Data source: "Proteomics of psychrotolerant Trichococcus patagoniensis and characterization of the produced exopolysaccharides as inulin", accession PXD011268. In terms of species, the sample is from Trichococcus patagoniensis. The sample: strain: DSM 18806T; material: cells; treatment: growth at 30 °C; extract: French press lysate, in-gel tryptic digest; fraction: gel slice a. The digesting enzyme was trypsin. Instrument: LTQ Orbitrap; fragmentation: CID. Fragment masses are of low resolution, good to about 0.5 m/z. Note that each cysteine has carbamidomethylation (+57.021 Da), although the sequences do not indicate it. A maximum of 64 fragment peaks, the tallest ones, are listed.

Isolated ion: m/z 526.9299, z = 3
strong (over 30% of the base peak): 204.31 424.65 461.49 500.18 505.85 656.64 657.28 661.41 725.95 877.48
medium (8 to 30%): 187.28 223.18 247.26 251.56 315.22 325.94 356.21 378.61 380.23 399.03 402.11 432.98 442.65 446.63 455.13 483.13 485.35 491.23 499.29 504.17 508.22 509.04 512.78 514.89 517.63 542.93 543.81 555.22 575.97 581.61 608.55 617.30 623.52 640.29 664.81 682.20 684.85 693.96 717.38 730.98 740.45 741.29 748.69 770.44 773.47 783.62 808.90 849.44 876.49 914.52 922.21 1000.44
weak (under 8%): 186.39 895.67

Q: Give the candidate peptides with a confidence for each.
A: KENGIDLSNDKM(+15.99)AK (prob. 0.95)

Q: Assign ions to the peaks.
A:
ion	m/z
b3++	186.39
y4++	247.26
y8++	461.49
b10++	543.81
y10++	575.97
b6-NH3	640.29
b6	657.28
y12++	661.41
y13++	725.95
b7	770.44

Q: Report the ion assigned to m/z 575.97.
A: The ion observed at m/z 575.97 is y10++. It represents the last 10 residues (IDLSNDKMAK), charge 2+.